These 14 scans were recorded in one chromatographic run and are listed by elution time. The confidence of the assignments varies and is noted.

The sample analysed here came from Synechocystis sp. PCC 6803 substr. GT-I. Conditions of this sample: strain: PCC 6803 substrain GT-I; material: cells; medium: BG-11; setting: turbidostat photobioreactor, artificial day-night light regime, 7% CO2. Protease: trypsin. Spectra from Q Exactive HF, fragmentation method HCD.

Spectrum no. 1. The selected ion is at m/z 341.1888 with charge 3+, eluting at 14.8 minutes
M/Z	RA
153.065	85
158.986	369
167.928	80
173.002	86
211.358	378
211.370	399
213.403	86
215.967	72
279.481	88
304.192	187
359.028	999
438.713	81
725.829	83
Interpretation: EERYRLR
Est. probability: 0.60
Not ruled out: none in contention
Marked peaks: 304.19 y(4)++

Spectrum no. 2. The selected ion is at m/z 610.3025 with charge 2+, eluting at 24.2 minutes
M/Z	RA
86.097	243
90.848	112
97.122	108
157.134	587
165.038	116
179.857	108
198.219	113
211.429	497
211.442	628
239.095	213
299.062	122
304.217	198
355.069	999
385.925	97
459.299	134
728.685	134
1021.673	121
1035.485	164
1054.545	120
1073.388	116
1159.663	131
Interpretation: AIGEQVQEAM[Oxidation]K
Est. probability: 0.60
Not ruled out: none in contention
Marked peaks: 1035.49 y(9), 157.13 a(2), 86.10 imm. L/I

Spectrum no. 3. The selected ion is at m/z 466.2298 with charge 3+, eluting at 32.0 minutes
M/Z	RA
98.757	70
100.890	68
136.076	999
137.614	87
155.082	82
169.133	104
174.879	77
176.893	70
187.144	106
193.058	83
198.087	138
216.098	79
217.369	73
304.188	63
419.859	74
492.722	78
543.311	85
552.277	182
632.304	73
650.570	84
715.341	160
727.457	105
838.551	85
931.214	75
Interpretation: no confident match

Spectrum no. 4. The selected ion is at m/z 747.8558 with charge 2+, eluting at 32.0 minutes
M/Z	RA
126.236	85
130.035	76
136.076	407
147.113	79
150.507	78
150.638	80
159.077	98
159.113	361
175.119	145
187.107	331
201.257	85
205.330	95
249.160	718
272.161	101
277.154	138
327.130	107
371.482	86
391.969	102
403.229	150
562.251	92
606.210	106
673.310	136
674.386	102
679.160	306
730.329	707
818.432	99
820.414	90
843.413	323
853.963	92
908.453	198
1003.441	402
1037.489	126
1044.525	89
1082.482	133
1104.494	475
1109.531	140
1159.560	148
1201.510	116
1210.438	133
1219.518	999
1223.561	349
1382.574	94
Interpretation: SAIDAESM[Oxidation]SAIVER
Est. probability: 0.85
Not ruled out: none in contention
Marked peaks: 175.12 y(1) +R, 403.23 y(3) +VE, 674.39 y(6) +SAI, 908.45 y(8) +SM[Oxidation], 1037.49 y(9) +E, 1223.56 y(11) +DA, 159.08 b(2) +SA, 272.16 b(3) +I, 1159.56 y(11)-CH4SO

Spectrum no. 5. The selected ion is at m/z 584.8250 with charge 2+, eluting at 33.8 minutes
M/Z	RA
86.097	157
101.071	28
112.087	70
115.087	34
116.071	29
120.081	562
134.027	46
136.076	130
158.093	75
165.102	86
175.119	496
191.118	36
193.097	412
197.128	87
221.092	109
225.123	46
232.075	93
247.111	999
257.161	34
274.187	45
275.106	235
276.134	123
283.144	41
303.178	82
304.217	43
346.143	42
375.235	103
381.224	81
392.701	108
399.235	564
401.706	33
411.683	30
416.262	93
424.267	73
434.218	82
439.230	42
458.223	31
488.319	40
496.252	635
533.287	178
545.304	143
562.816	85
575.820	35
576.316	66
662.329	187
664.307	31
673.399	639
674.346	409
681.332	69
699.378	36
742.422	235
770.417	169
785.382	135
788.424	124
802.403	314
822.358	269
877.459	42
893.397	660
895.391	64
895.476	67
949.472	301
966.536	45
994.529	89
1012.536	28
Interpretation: no reliable match
A peptide near this m/z would explain some peaks: GYFQEEIQR, charge 2, m/z 585.28; its peaks: 175.12 y(1), 221.09 b(2), 303.18 y(2), 416.26 y(3), 545.30 y(4), 674.35 y(5), 802.40 y(6), 949.47 y(7)

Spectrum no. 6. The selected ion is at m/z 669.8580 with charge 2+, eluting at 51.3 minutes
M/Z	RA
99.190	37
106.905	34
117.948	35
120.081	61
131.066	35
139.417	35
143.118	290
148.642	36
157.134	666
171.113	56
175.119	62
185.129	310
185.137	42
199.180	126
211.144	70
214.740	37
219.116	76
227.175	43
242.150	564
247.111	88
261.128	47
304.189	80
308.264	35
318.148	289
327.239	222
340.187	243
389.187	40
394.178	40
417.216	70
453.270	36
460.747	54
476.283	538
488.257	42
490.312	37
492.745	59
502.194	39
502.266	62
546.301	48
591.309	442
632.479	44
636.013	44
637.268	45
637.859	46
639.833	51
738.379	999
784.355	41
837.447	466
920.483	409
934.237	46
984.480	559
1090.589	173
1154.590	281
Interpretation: unassigned

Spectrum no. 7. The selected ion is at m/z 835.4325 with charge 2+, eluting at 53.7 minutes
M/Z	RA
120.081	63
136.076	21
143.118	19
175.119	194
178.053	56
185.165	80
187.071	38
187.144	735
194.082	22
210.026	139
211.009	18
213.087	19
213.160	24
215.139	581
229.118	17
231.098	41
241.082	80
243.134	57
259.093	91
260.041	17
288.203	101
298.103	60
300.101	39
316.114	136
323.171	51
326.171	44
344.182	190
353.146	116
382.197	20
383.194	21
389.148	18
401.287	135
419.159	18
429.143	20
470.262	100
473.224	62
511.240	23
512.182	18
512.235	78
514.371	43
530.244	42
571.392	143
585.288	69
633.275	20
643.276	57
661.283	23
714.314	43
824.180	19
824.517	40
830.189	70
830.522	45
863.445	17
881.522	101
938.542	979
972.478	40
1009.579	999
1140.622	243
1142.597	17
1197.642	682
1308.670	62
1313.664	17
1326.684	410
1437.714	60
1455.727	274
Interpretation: not identified

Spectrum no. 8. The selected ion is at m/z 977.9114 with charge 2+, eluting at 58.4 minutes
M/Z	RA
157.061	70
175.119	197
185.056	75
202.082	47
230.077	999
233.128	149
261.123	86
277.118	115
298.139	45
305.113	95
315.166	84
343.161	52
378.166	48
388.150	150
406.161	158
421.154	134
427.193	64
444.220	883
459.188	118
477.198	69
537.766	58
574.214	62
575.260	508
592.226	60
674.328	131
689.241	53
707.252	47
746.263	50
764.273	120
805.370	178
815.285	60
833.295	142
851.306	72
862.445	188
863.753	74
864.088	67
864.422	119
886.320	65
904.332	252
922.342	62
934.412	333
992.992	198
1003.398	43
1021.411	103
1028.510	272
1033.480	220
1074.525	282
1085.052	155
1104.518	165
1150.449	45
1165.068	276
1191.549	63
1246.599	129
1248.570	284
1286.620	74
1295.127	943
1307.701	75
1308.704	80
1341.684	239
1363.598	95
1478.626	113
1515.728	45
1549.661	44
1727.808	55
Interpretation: no peptide assigned

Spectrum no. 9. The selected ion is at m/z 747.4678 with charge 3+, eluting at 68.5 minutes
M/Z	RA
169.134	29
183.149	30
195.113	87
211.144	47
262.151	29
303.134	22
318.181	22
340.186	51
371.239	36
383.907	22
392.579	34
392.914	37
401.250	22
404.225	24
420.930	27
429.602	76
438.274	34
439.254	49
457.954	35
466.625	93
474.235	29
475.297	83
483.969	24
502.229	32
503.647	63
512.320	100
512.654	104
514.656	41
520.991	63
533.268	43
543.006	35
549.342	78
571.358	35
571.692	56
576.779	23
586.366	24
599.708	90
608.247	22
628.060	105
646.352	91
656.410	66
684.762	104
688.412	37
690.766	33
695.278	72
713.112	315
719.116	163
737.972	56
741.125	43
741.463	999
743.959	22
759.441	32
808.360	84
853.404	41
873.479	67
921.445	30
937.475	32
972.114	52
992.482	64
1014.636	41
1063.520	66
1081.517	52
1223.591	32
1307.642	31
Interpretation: no confident match

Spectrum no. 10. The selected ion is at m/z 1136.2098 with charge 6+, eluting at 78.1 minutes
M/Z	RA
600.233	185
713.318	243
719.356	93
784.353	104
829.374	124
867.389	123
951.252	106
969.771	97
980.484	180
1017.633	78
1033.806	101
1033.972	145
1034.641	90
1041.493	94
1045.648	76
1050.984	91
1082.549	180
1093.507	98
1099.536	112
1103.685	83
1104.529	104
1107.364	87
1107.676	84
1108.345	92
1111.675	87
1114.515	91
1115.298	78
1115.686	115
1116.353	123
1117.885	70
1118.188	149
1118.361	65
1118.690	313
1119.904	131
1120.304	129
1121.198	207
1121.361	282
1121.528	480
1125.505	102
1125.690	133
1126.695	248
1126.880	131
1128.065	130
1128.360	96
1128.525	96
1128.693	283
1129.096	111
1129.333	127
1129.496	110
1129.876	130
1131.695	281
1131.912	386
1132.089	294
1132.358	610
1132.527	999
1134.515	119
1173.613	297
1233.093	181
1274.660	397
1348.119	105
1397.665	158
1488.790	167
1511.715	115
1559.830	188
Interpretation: no peptide assigned

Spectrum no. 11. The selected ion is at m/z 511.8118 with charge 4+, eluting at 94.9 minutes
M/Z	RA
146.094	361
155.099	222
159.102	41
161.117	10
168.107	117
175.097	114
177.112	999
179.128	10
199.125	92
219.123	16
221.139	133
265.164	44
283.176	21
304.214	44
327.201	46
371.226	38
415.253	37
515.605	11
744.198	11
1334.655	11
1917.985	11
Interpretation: no confident match

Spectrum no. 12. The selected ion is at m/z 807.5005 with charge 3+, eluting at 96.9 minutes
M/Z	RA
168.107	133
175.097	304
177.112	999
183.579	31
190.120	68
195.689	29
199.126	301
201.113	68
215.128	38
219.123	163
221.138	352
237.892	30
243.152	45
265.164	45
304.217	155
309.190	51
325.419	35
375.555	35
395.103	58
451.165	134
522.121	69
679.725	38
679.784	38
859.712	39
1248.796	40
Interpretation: no confident match

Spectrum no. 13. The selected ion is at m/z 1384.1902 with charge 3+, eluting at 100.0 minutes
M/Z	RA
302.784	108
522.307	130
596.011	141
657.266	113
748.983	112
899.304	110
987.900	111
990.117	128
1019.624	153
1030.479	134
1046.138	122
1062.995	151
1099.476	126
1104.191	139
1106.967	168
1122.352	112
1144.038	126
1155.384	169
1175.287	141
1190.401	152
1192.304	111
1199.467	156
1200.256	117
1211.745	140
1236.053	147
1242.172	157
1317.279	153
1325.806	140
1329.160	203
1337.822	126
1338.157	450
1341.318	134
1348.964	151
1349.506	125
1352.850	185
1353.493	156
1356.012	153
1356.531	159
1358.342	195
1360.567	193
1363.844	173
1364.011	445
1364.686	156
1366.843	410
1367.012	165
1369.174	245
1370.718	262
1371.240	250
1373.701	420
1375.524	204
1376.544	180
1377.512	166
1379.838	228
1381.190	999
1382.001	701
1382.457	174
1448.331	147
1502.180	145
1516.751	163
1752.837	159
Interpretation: unassigned

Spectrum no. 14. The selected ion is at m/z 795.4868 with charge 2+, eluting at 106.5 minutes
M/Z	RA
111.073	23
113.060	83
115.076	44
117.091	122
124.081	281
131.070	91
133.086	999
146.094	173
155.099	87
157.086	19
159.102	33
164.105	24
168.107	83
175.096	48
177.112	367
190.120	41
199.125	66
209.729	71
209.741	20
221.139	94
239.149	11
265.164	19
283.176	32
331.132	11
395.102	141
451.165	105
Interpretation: no confident match